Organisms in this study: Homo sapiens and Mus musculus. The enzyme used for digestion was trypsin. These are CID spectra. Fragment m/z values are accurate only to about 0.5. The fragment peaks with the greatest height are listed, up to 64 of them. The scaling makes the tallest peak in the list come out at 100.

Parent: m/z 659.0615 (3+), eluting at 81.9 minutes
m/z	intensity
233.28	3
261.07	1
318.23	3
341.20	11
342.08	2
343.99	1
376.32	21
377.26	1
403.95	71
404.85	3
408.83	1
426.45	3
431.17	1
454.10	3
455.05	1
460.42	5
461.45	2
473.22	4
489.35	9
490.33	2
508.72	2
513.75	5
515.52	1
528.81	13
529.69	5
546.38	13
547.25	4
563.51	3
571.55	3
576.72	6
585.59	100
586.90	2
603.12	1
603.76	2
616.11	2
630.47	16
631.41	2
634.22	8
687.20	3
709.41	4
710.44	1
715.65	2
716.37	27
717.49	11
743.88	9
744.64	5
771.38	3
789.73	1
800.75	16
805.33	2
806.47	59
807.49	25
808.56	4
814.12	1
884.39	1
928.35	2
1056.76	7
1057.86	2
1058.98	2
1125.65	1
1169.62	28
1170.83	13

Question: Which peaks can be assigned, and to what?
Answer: 585.59 [b8^2+], 403.95 [y5^2+], 806.47 [y5], 1169.62 [b8], 716.37 [b4], 807.49 [y5 iso1], 376.32 [y1], 630.47 [y9^2+], 800.75 [b12^2+], 546.38 [y3], 528.81 [b7^2+], 717.49 [b4 iso1], 743.88 [b11^2+ or y11^2+], 489.35 [y2], 634.22 [b9^2+], 1056.76 [b7], 460.42 [y6^2+], 709.41 [y4], 547.25 [y3 iso1], 1057.86 [b7 iso1], 710.44 [y4 iso1]

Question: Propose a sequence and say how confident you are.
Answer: [+229.1629]-M[+15.9949]LLLPDQLPYGLK[+229.1629]
Confidence in the match: 0.99

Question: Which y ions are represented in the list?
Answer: y1, y2, y3, y4, y5, y6 and y9.

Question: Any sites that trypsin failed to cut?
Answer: The peptide contains none.